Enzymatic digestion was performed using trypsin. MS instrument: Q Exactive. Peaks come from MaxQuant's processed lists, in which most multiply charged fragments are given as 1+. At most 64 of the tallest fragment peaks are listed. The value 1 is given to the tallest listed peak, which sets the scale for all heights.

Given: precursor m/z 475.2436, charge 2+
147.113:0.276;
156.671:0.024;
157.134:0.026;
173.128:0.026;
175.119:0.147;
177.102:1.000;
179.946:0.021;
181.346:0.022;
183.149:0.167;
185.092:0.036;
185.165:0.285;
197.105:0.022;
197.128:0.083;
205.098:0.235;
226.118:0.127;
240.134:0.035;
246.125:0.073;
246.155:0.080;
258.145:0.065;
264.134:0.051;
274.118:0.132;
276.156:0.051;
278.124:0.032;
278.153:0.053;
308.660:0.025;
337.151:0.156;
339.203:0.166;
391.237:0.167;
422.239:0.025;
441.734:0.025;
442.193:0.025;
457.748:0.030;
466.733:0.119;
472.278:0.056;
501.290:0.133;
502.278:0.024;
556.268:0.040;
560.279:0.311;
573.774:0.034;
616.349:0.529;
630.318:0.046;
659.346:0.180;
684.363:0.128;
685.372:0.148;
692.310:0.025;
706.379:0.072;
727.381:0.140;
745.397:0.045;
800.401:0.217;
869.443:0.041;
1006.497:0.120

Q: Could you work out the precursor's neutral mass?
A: (m/z − 1.00728) × 2 = 948.473 Da.

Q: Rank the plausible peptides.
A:
1) GFEPQIMK	95%

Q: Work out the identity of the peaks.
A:
177.102	a2
616.349	y5
147.113	y1
205.098	b2
391.237	y3
339.203	internal PQI
727.381	y6-H2O
226.118	internal PQ
466.733	parent-NH3++
278.153	y2
745.397	y6

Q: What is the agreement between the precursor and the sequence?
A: Error in ppm: -1.3 (calculated m/z 475.2442).